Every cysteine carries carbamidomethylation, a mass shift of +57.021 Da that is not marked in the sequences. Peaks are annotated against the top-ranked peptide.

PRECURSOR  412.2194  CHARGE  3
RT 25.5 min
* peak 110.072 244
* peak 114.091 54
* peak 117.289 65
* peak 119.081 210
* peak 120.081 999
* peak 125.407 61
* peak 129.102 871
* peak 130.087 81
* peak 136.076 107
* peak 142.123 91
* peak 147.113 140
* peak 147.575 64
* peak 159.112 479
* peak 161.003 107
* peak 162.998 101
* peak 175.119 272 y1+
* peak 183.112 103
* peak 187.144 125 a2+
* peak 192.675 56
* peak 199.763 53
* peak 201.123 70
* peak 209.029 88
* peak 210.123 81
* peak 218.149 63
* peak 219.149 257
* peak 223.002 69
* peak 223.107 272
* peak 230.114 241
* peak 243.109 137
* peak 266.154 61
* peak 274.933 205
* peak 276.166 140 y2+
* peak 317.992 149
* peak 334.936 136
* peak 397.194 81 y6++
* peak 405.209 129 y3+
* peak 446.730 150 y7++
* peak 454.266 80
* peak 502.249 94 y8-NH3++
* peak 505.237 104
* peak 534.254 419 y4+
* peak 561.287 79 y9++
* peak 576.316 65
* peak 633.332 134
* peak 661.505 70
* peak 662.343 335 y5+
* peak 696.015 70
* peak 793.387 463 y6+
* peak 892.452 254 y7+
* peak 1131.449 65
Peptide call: LTQVMKEETR
P(correct): 99%
Formula: C51H91N15O18S; Share of listed intensity explained: 29%; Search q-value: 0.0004; Protein: RAD50-interacting protein 1 (RINT1, Q6NUQ1); Taxon: Homo sapiens; Observed mass: 1233.636 Da; Order not shown by the fragments: T2-Q3

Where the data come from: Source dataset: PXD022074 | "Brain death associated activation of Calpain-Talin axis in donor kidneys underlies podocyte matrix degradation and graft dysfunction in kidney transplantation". In terms of species, the sample is from Homo sapiens. Experimental condition: run type: fraction series; material: kidney cortex biopsy, pooled; fraction: gel slice 09. The proteins were cleaved with trypsin. The peptides were measured on Q Exactive HF.